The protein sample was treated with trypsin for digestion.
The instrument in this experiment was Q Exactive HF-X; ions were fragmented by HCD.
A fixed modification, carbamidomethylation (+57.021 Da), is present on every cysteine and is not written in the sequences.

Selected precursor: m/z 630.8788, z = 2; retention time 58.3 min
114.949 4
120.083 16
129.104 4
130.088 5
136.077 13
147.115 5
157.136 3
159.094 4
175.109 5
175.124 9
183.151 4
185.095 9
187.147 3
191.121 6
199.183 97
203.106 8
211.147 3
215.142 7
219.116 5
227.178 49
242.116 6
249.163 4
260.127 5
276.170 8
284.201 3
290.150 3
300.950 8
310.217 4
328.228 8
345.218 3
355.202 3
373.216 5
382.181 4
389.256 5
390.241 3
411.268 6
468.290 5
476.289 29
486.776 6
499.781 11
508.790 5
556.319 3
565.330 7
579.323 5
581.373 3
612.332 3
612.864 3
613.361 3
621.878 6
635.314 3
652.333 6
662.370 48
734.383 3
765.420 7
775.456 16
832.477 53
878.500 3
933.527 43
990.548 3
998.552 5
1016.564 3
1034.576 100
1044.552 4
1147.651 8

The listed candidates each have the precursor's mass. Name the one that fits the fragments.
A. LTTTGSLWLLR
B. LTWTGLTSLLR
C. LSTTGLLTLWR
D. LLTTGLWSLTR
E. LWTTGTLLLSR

Best fit: D
How many b and y ions match? 2 for A, 2 for B, 1 for C, 10 for D and 1 for E.

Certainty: almost certain, 99%
Peak annotations: 159.094 [imm W], 175.109 [internal-TT-CO], 185.095 [internal-TT-H2O], 187.147 [internal-LT-CO], 199.183 [a2], 203.106 [internal-TT], 215.142 [internal-LT], 227.178 [b2], 242.116 [internal-TTG-H2O], 260.127 [internal-TTG], 276.170 [y2], 310.217 [b3-H2O], 328.228 [b3], 389.256 [y3], 411.268 [b4-H2O], 468.290 [b5-H2O], 476.289 [y4], 508.790 [y9-H2O^2], 565.330 [y10-H2O^2], 581.373 [b6-H2O], 621.878 [parent-H2O^2], 662.370 [y5], 775.456 [y6], 832.477 [y7], 933.527 [y8], 1016.564 [y9-H2O], 1034.576 [y9]